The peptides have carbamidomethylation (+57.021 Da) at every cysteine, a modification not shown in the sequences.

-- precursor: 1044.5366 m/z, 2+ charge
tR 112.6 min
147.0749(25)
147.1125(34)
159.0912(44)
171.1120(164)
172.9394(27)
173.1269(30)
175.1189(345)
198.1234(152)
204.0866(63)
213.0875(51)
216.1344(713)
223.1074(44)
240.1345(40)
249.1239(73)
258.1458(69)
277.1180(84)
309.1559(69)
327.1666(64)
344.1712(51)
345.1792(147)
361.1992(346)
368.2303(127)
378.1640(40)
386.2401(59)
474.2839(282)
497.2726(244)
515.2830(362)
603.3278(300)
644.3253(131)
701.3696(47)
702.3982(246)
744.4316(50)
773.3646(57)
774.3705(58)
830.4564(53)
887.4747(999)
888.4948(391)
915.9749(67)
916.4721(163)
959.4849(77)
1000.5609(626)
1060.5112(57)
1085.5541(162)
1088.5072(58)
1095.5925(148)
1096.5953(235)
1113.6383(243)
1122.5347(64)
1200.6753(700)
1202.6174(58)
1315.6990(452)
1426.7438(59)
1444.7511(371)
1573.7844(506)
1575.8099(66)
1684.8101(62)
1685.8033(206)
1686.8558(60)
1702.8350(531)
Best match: GLSKEEEDSLLGQVEIWR (prob. 99%)
Mods: none; Matched intensity: 82%; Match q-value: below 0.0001; Organism: Glycine max; Measured neutral mass: 2087.059 Da; Residues whose order the peaks leave open: G1-L2
Annotated peaks: 159.0912 imm W, 171.1120 b2, 175.1189 y1, 198.1234 int(SK-18), 216.1344 int(SK), 240.1345 b3-18, 258.1458 b3, 327.1666 int(SKE-18), 344.1712 y2-17, 345.1792 int(SKE), 361.1992 y2, 368.2303 b4-18, 386.2401 b4, 474.2839 y3, 497.2726 b5-18, 515.2830 b5, 603.3278 y4, 644.3253 b6, 702.3982 y5, 773.3646 b7, 830.4564 y6, 887.4747 y7, 915.9749 y15(2+), 959.4849 y16(2+), 1000.5609 y8, 1060.5112 a10, 1088.5072 b10, 1113.6383 y9, 1200.6753 y10, 1315.6990 y11, 1426.7438 y12-18, 1444.7511 y12, 1573.7844 y13, 1684.8101 y14-18, 1685.8033 y14-17, 1702.8350 y14

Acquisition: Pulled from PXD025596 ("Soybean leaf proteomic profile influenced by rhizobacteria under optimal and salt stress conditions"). Origin (species): Glycine max. Enzyme: trypsin. What were the spectra measured on? Q Exactive HF.